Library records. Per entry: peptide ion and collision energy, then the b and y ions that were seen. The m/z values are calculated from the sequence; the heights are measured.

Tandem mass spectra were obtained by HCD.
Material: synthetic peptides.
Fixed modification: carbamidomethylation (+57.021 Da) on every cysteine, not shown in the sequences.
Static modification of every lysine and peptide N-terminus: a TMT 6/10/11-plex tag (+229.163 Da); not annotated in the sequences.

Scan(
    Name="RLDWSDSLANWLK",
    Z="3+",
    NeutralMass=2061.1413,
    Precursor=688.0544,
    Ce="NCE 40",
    peak_list=[(193.639,4,"b1(2+)"),(307.695,60,"b3(2+)"),(376.276,83,"y1"),(386.271,7,"b1"),(400.734,3,"b4(2+)"),(444.250,5,"b5(2+)"),(489.360,73,"y2"),(499.355,4,"b2"),(501.764,100,"b6(2+)"),(545.280,49,"b7(2+)"),(588.335,10,"y8(2+)"),(601.822,18,"b8(2+)"),(614.382,23,"b3"),(637.341,13,"b9(2+)"),(675.439,25,"y3"),(694.362,13,"b10(2+)"),(787.402,1,"b11(2+)"),(789.482,19,"y4"),(800.462,6,"b4"),(860.519,13,"y5"),(887.494,2,"b5"),(973.603,1,"y6"),(1002.521,29,"b6"),(1060.635,3,"y7"),(1089.553,14,"b7"),(1175.662,4,"y8"),(1202.637,4,"b8"),(1273.674,4,"b9"),(1387.717,8,"b10")]
)

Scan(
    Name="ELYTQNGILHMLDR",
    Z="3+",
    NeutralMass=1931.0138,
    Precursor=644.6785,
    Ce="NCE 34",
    peak_list=[(175.119,48,"y1"),(290.146,6,"y2"),(336.168,61,"y5(2+)"),(359.213,10,"b1"),(392.710,29,"y6(2+)"),(403.230,26,"y3"),(449.252,6,"y7(2+)"),(472.297,35,"b2"),(477.763,10,"y8(2+)"),(534.270,65,"y4"),(534.785,10,"y9(2+)"),(635.360,74,"b3"),(649.338,3,"y11(2+)"),(671.329,100,"y5"),(699.883,10,"b10(2+)"),(736.408,42,"b4"),(765.403,3,"b11(2+)"),(784.413,97,"y6"),(864.466,35,"b5"),(879.458,10,"b13(2+)"),(897.497,13,"y7"),(954.519,26,"y8"),(978.509,10,"b6"),(1035.531,45,"b7"),(1068.562,23,"y9"),(1148.615,19,"b8"),(1261.699,10,"b9")]
)

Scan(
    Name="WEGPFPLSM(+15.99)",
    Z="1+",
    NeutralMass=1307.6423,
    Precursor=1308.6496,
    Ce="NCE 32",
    peak_list=[(253.085,6,"y2"),(366.169,1,"y3"),(416.250,28,"b1"),(463.222,26,"y4"),(545.292,68,"b2"),(602.314,35,"b3"),(610.291,2,"y5"),(699.366,10,"b4"),(707.343,4,"y6"),(764.365,5,"y7"),(846.435,100,"b5"),(893.407,2,"y8"),(943.488,7,"b6"),(1056.572,34,"b7"),(1143.604,21,"b8")]
)

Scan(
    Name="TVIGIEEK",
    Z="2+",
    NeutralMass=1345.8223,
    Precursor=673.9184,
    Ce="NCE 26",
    peak_list=[(331.218,42,"b1"),(376.276,39,"y1"),(430.286,69,"b2"),(505.318,37,"y2"),(543.370,86,"b3"),(600.392,27,"b4"),(634.361,43,"y3"),(713.476,33,"b5"),(747.445,15,"y4"),(804.466,100,"y5"),(842.518,37,"b6"),(917.551,67,"y6"),(971.561,25,"b7"),(1016.619,43,"y7")]
)